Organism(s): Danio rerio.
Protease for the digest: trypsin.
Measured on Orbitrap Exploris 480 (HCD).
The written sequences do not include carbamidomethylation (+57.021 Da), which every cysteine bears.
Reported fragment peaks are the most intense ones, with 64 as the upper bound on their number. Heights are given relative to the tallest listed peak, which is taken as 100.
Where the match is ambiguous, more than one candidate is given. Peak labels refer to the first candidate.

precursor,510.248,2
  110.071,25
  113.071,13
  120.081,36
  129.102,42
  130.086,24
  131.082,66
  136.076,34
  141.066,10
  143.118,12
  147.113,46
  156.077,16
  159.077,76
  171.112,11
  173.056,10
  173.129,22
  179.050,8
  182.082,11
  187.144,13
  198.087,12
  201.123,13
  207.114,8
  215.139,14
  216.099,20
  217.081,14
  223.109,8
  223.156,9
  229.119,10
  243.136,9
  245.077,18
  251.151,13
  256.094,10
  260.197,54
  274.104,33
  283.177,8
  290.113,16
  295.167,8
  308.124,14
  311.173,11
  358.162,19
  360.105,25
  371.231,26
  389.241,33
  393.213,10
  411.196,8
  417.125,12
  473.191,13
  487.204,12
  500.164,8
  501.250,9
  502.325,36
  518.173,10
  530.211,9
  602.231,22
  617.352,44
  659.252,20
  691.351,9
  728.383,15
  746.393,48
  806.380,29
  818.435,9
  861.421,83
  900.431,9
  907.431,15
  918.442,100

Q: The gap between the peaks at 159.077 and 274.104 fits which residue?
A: The gap equals 115.027 and corresponds to aspartate (D), which has a residue mass of 115.027.

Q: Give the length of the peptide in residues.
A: Peptide length = 9 residues.

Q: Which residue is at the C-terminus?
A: Residue: lysine (K).

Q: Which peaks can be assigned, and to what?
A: 147.113 [y(1)], 260.197 [y(2)], 389.241 [y(3)], 502.325 [y(4)], 617.352 [y(5)], 746.393 [y(6)], 861.421 [y(7)], 918.442 [y(8)], 159.077 [b(2)], 274.104 [b(3)], 518.173 [b(5)], 129.102 [y(1)-H2O], 130.086 [y(1)-NH3], 371.231 [y(3)-H2O], 728.383 [y(6)-H2O], 900.431 [y(8)-H2O], 141.066 [b(2)-H2O], 256.094 [b(3)-H2O], 500.164 [b(5)-H2O], 131.082 [a(2)], 173.056 [internal-GD], 201.123 [internal-DI-CO], 215.139 [internal-IE-CO], 217.081 [internal-DE-CO], 229.119 [internal-DI], 243.136 [internal-IE], 245.077 [internal-DE], 358.162 [internal-EDI], 360.105 [internal-DED], 417.125 [internal-GDED], 473.191 [internal-DEDI], 487.204 [internal-EDIE]

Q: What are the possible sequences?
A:
#1 TGDEDIEIK (0.99)